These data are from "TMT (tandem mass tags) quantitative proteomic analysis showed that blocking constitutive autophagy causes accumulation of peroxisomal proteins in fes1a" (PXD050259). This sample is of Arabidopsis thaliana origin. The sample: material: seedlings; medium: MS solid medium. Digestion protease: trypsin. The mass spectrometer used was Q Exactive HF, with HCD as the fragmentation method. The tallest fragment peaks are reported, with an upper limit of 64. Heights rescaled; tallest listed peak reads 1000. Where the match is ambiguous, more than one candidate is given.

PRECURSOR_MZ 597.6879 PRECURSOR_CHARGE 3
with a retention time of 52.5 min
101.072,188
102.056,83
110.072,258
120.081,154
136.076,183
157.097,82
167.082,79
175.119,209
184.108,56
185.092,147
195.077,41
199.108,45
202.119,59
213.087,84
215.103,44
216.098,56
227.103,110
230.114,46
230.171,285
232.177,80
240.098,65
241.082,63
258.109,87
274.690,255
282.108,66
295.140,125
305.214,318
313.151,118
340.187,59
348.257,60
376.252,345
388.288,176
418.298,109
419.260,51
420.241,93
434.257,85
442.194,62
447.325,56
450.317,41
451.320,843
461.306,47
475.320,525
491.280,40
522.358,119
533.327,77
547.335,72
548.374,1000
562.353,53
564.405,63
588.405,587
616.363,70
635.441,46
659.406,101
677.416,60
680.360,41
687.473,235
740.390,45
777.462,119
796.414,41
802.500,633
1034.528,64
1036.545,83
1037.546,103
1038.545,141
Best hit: (tmtpro)-AVLVDPSQEPK(tmtpro) [secure]
Modified residues: a TMTpro tag on the N-terminus and a TMTpro tag on K11
Chemical formula: C68[13C]14H137N15[15N]4O24
Calculated mass: 1790.0435 Da
Precursor mass error: -0.9 ppm
Explained intensity: 66%
Backbone bonds with an ion: 8 of 10
Stretches of unproven order: P6-Q8
Ion assignments: {"548.374": "y2", "451.320": "y1", "802.500": "b5", "588.405": "b3", "475.320": "b2", "376.252": "b1", "305.214": "cleaved tag", "274.690": "y2++", "687.473": "b4", "101.072": "imm(Q)", "185.092": "internal-PS", "295.140": "internal-PSQ-H2O", "313.151": "internal-PSQ", "227.103": "internal-EP", "659.406": "y3-H2O", "258.109": "internal-QE", "213.087": "internal-DP", "102.056": "imm(E)", "157.097": "internal-PS-CO", "167.082": "internal-PS-H2O", "240.098": "internal-QE-H2O", "442.194": "internal-PSQE", "348.257": "a1", "677.416": "y3", "216.098": "internal-SQ", "447.325": "a2", "230.114": "internal-QE-CO", "199.108": "internal-EP-CO", "215.103": "internal-VD"}